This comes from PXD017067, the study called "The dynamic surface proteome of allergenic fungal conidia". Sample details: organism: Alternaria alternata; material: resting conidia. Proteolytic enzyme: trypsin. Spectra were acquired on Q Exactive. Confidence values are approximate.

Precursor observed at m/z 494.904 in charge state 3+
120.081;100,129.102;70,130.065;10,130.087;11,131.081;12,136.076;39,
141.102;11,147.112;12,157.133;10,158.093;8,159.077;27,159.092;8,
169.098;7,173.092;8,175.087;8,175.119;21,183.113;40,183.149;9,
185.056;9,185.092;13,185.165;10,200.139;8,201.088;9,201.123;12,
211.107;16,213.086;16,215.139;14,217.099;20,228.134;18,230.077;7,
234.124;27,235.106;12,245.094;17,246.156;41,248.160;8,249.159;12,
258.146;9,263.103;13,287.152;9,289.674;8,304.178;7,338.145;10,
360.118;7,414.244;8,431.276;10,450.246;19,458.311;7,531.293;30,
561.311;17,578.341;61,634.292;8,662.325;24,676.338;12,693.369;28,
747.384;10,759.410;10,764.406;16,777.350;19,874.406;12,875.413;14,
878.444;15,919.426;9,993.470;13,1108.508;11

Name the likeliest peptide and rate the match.
LNFDDNADFRQK
ID confidence: very strong
Competing matches: none

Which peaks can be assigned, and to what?
120.08 → imm. F
129.10 → y1-H2O
130.09 → y1-NH3
147.11 → y1
200.14 → a2
211.11 → b2-NH3
228.13 → b2
258.15 → y2-NH3
289.67 → y4++
414.24 → y3-NH3
431.28 → y3
561.31 → y4-NH3
578.34 → y4
676.34 → y5-NH3
693.37 → y5
747.38 → y6-NH3
764.41 → y6
878.44 → y7
993.47 → y8
1108.51 → y9

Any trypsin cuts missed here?
After R10; 1 in total.

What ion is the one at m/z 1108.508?
Peak at m/z 1108.508, assigned y9: the last 9 residues (DDNADFRQK), charge 1+.

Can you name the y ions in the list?
y1, y3, y4, y5, y6, y7, y8 and y9.

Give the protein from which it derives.
Succinate--CoA ligase [ADP-forming] subunit beta, mitochondrial (AA0117_g1765, A0A4Q4NY98, Alternaria alternata), residues 253 to 264 (not unique: other genes encoding it, 1).